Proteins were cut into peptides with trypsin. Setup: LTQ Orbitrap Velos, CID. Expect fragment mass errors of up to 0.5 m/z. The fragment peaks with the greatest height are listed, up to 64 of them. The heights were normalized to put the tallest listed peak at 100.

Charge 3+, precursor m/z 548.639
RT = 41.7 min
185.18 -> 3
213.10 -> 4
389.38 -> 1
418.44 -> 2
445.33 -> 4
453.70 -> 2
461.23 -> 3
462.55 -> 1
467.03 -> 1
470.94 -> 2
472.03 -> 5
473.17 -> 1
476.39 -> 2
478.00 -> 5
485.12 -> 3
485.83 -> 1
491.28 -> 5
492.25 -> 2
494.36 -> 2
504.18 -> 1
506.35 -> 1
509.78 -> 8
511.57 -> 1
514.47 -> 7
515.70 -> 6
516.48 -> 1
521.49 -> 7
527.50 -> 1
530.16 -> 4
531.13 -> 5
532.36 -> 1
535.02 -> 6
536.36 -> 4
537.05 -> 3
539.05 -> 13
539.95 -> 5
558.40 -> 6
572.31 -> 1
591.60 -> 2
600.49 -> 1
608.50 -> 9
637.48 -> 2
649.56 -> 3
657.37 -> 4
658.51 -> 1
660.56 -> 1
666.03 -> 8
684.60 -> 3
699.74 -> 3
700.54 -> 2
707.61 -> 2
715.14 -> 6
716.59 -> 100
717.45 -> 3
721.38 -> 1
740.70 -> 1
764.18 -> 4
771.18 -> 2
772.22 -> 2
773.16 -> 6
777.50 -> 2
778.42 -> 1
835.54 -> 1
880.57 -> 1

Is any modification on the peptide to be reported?
Yes (oxidation on M5).

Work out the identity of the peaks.
716.59 y13^2, 608.50 y11^2, 666.03 y12^2, 773.16 y14^2, 558.40 y5, 213.10 b2, 445.33 y4, 185.18 a2

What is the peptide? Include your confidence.
VLTDM(+15.99)KPADVIAQVK
Assignment confidence: 0.99